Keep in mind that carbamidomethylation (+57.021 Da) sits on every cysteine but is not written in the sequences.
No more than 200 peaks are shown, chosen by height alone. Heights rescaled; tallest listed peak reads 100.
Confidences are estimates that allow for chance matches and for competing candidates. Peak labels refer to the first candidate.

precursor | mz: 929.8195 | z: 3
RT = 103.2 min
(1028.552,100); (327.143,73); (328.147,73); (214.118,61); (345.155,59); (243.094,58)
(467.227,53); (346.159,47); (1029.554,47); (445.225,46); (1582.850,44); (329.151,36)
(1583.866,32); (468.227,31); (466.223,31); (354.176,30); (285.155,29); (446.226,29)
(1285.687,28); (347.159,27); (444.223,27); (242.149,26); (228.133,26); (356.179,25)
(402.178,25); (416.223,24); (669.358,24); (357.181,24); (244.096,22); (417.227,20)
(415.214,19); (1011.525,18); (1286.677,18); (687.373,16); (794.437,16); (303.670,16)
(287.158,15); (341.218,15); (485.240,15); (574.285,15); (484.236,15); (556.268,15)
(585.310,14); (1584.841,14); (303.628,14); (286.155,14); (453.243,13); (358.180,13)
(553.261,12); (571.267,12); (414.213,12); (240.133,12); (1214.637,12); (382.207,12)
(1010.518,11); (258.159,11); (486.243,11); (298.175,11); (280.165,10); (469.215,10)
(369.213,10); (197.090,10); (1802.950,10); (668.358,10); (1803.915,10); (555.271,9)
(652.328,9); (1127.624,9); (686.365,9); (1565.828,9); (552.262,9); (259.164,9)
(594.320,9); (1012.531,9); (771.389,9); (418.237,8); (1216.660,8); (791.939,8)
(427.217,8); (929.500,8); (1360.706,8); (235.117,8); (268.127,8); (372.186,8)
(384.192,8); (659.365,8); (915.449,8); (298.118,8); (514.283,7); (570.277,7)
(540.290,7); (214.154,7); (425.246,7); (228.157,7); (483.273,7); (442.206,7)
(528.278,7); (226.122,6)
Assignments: y5+ (594.320), y7+ +SI (794.437), y9+ +PH (1028.552), y10+ +V (1127.624), y11+ +S (1214.637), y12+ +A (1285.687), y15+ +PTV (1582.850), y15++ (791.939), y17+ +GY (1802.950), b2+ +NV (214.118), b3+ +A (285.155), b4+ +S (372.186), y9-NH3+ (1011.525), y15-NH3+ (1565.828), b2-NH3+ (197.090), b3-NH3+ (268.127), b4-H2O+ (354.176), b5-H2O+ (453.243), int PTV-H2O (280.165), int PTV (298.175), int IIN (341.218), int PTVA (369.213), int CLQ (402.178), b3+ iso1 (286.155), y9-NH3+ iso1 (1012.531), y9+ iso1 (1029.554), y15+ iso1 (1583.866)
Leading candidate: NVASVCLQIGYPTVASVPHSIINGYK
Confidence in the match: 90%
Mods: only the fixed ones | Share of listed intensity explained: 31% | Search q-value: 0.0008 | Protein: Large ribosomal subunit protein uL10 (RPLP0, P05388) | Species: Homo sapiens | Precursor neutral mass: 2786.437 Da

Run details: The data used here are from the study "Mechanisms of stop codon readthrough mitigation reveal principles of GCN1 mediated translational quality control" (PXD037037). Species listed for the study: Caenorhabditis elegans and Homo sapiens. Digestion protease: trypsin. The fragmentation method was HCD, and the measurements were made on Q Exactive HF.